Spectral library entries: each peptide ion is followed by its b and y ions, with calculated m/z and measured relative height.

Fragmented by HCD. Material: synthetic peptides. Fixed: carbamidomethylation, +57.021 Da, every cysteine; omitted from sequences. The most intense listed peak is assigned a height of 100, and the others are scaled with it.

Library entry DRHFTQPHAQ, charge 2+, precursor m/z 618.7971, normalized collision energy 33
147.076 <37.50%> y1
218.114 <23.75%> y2
272.135 <10.00%> b2
355.172 <17.50%> y3
393.188 <37.50%> b6^2+
409.194 <6.25%> b3
441.714 <18.75%> b7^2+
452.225 <58.74%> y4
510.244 <100.00%> b8^2+
545.763 <45.00%> b9^2+
561.284 <23.75%> y9^2+
657.310 <13.75%> b5
785.369 <93.75%> b6
882.422 <6.25%> b7
1019.481 <10.00%> b8

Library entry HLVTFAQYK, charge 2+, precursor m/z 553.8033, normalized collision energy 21
251.150 <87.50%> b2
350.219 <12.50%> b3
757.388 <25.00%> y6
856.456 <100.00%> y7
969.540 <25.00%> y8

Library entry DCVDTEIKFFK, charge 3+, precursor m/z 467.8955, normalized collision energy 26
147.113 <22.00%> y1
276.065 <34.01%> b2
294.181 <6.00%> y2
341.718 <8.00%> y5^2+
375.133 <2.00%> b3
406.239 <2.00%> y6^2+
441.250 <7.00%> y3
456.763 <26.00%> y7^2+
514.277 <83.01%> y8^2+
563.811 <100.00%> y9^2+
569.345 <11.00%> y4
643.826 <8.00%> y10^2+
682.429 <7.00%> y5
811.471 <6.00%> y6
912.519 <7.00%> y7
1027.546 <5.00%> y8